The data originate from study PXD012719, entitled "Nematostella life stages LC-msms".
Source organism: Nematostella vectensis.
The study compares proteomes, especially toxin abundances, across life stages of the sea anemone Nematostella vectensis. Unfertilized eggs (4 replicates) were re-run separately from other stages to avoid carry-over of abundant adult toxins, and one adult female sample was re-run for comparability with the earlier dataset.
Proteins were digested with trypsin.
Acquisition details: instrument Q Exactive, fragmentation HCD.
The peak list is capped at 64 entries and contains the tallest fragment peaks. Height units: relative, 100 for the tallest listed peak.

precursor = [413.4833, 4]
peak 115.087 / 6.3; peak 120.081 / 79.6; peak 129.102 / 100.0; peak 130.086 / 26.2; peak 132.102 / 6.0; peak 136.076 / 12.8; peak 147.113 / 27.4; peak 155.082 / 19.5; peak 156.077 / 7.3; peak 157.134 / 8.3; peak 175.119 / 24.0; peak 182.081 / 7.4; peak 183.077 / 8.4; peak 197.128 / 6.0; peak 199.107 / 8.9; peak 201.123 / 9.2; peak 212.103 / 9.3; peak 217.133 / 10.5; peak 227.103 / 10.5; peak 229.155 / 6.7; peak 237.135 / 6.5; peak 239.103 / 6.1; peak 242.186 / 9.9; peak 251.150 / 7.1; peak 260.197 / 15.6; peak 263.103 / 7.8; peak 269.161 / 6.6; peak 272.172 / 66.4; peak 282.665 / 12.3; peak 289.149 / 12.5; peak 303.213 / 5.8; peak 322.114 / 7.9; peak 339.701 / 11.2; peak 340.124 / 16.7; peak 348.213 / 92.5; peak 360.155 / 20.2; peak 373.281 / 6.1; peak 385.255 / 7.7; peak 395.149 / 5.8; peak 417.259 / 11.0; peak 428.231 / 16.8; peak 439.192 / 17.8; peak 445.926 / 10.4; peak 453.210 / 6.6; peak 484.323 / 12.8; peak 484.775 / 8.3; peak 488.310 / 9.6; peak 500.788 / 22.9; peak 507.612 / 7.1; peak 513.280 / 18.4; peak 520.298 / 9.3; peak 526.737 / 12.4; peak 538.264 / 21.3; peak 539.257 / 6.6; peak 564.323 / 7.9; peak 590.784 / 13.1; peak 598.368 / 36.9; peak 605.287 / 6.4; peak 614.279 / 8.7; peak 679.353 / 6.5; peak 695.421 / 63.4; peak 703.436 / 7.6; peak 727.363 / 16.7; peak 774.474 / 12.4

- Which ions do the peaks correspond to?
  {"y1": 147.113, "y2": 260.197, "y3": 373.281, "y4": 488.310, "y6": 703.436, "y7": 774.474, "y9 2+": 500.788, "y12 3+": 445.926, "y14 3+": 513.280, "b2": 201.123, "b4": 453.210, "y1-H2O": 129.102, "y1-NH3": 130.086, "y2-H2O": 242.186}

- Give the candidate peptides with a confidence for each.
  ISDHVVPEASKDLLK
ID confidence: 99%

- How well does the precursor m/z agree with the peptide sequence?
  The calculated value is m/z 413.4820, and the resulting error is +3.2 ppm.

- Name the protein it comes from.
  PB1 domain-containing protein (NEMVEDRAFT_v1g243127, A7S631), residues 233 to 247.

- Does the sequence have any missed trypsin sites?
  Yes: after K11 (1 in all).